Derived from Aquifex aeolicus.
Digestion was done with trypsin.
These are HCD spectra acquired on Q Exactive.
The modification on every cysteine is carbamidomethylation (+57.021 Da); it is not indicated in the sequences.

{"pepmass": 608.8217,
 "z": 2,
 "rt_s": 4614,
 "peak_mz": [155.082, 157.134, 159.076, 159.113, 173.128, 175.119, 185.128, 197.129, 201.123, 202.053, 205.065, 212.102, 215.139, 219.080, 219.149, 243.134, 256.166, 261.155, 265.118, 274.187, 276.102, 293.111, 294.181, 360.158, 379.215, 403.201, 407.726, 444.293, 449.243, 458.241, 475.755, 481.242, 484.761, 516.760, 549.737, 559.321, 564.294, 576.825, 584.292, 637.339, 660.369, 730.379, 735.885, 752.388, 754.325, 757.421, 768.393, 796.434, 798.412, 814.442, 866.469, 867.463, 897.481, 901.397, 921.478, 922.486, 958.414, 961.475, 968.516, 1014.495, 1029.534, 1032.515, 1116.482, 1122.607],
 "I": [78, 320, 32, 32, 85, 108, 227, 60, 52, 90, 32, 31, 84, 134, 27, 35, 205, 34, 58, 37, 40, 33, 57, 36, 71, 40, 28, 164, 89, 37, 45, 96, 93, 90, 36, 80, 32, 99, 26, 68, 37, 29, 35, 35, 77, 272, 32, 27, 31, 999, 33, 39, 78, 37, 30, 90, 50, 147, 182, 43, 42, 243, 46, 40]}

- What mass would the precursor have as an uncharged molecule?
  The value is 1215.629 Da, the product of (m/z − 1.00728) and 2.

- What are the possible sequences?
  AIAM[Oxidation]GPTDGLVR [99%]

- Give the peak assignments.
  155.082: internal GP; 157.134: a2; 175.119: y1; 185.128: b2; 205.065: internal M[Oxidation]G; 219.080: internal AM[Oxidation]; 256.166: b3; 274.187: y2; 276.102: internal AM[Oxidation]G; 379.215: y7²⁺; 403.201: b4; 407.726: y8²⁺; 444.293: y4; 449.243: y9-CH4SO²⁺; 481.242: y9²⁺; 484.761: y10-CH4SO²⁺; 516.760: y10²⁺; 559.321: y5; 564.294: y11-H2O²⁺; 576.825: precursor-CH4SO²⁺; 660.369: y6; 757.421: y7; 796.434: y8-H2O; 814.442: y8; 897.481: y9-CH4SO; 961.475: y9; 968.516: y10-CH4SO; 1014.495: y10-H2O; 1032.515: y10

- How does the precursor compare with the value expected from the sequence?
  The calculated value is m/z 608.8214, and the resulting error is +0.6 ppm.

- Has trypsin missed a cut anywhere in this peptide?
  Missed sites: 0.